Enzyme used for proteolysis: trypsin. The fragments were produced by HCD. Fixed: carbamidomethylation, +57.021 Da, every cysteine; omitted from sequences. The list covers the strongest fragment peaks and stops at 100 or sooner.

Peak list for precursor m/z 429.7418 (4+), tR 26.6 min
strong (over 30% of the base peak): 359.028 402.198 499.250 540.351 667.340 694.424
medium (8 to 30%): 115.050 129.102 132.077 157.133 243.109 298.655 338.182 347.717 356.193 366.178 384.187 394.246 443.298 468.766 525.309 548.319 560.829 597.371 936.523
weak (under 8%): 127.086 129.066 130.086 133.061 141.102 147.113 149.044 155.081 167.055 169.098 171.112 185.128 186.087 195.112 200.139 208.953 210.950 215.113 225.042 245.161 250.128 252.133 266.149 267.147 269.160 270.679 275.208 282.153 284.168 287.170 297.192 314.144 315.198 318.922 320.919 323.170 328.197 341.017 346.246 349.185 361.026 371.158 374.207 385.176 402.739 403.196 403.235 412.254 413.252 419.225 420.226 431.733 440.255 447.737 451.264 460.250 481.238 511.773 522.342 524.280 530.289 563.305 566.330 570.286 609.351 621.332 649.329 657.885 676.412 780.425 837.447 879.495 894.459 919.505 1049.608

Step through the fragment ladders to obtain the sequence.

Precursor m/z = 429.7418, charge = 4+, neutral mass = 1714.938 Da.

y fragments, read from the C-terminus, starting with one water and one proton (19.018):
y1 147.113: +128.095 = K
y2 275.208: +128.095 = K
y3 346.246: +71.038 = A
y4 443.298: +97.052 = P
y5 540.351: +97.053 = P
y6 597.371: +57.020 = G
y7 694.424: +97.053 = P
y9 879.495: +185.071 = tentatively A + N, or G + Q, order unknown
y10 936.523: +57.028 = G
y11 1049.608: +113.085 = L/I
Step from the last y ion to MH+: 666.34 = an open gap

With a proton (1.007) as the starting point, the b ladder from the N-terminus reads:
b2 200.139: +199.132 = tentatively A + K, order unknown
b3 287.170: +87.031 = S
b4 402.198: +115.028 = D
b5 499.250: +97.052 = P
b7 667.340: +168.090 = tentatively A + P, order unknown
b8 780.425: +113.085 = L/I
b9 837.447: +57.022 = G
b10 894.459: +57.012 = G

Between the cleavages of b 894.459 and y 694.424, by the precursor mass: 128.07 = Q

Putting the steps together: <199.132>SDP<168.090>LGGQPGPPAKK. This is not a full sequence. L is written for L/I.

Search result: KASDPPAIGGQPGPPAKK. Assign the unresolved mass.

KA weighs 199.132, for the gap of 199.132.
PA weighs 168.090, for the gap of 168.090.
Peptide mass: 1714.937 Da (calculated).

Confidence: 0.99
What each peak is: [(115.050, "int. GG"), (127.086, "int. PG-28"), (129.102, "y1-18"), (130.086, "y1-17"), (141.102, "int. PA-28"), (147.113, "y1"), (155.081, "int. PG"), (157.133, "int. AI-28"), (169.098, "int. PA"), (171.112, "int. IG"), (185.128, "int. AI"), (186.087, "int. GQ"), (195.112, "int. PP"), (200.139, "b2"), (243.109, "int. GGQ"), (250.128, "b5(2+)"), (252.133, "int. PGP"), (266.149, "int. PPA"), (269.160, "b3-18"), (270.679, "y5(2+)"), (275.208, "y2"), (287.170, "b3"), (297.192, "int. PAK"), (298.655, "b6(2+)"), (323.170, "int. GPPA"), (346.246, "y3"), (347.717, "y7(2+)"), (349.185, "int. PGPP"), (356.193, "int. IGGQ"), (371.158, "int. ASDP"), (384.187, "b4-18"), (385.176, "b4-17"), (394.246, "int. PPAK"), (402.198, "b4"), (403.235, "y8-17(2+)"), (419.225, "b9(2+)"), (420.226, "int. PGPPA"), (440.255, "y9(2+)"), (443.298, "y4"), (447.737, "b10(2+)"), (460.250, "y10-17(2+)"), (468.766, "y10(2+)"), (481.238, "b5-18"), (499.250, "b5"), (524.280, "int. PAIGGQ"), (525.309, "y11(2+)"), (540.351, "y5"), (548.319, "int. PGPPAK"), (560.829, "y12(2+)"), (597.371, "y6"), (609.351, "y13(2+)"), (649.329, "b7-18"), (657.885, "y14(2+)"), (667.340, "b7"), (694.424, "y7"), (780.425, "b8"), (837.447, "b9"), (879.495, "y9"), (894.459, "b10"), (919.505, "y10-17"), (936.523, "y10"), (1049.608, "y11")]